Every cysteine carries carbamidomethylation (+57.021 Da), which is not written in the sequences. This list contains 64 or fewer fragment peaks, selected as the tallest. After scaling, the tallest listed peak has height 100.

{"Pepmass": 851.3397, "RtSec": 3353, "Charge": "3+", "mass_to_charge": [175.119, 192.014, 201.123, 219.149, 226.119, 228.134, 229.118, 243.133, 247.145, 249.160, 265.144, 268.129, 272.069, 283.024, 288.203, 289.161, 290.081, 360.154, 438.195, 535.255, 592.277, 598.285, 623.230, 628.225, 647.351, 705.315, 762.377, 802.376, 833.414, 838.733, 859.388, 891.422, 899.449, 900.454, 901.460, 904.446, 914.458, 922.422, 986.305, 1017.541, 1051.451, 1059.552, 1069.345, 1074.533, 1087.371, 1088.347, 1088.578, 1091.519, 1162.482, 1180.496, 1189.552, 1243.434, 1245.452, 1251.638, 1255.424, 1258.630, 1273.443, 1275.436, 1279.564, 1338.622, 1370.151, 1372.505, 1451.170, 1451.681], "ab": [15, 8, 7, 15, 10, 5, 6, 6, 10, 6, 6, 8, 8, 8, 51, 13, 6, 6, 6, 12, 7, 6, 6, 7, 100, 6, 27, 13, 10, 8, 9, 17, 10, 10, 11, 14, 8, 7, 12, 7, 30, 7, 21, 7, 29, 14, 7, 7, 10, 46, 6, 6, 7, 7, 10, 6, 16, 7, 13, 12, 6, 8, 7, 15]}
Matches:
#1 NTCNHDEDTWVECEDPFDLR	0.90
Elemental formula: C105H150N30O41S2 | Monoisotopic mass: 2551.0016 Da | Precursor error: -1.7 ppm | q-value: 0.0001 | Source protein: CD5 antigen-like (CD5L, O43866) | Position in protein: 226-245 | Taxon: Homo sapiens | Measured neutral mass: 2550.997 Da | Residues the ladder does not order: N1-T9, P16-D18
Identified fragments:
| m/z | ion |
|---|---|
| 175.119 | y1+ |
| 288.203 | y2+ |
| 647.351 | y5+ |
| 762.377 | y6+ |
| 891.422 | y7+ |
| 1051.451 | y8+ |
| 1180.496 | y9+ |
| 1279.564 | y10+ |
| 1087.371 | b9+ |
| 1273.443 | b10+ |
| 1372.505 | b11+ |
| 1162.482 | y9-H2O+ |
| 628.225 | b10-H2O++ |
| 1245.452 | a10+ |
| 201.123 | int VE-CO |
| 229.118 | int VE |
| 272.069 | int EC-H2O |
| 290.081 | int EC |
| 360.154 | int DPF |

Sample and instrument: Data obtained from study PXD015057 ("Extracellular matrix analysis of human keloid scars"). Taxon: Homo sapiens. Experimental condition: material: dermis (de-epithelialized skin); extract: 0.5 M sodium chloride (loosely bound ECM fraction). The proteins had been digested by trypsin. The mass spectrometer was Q Exactive.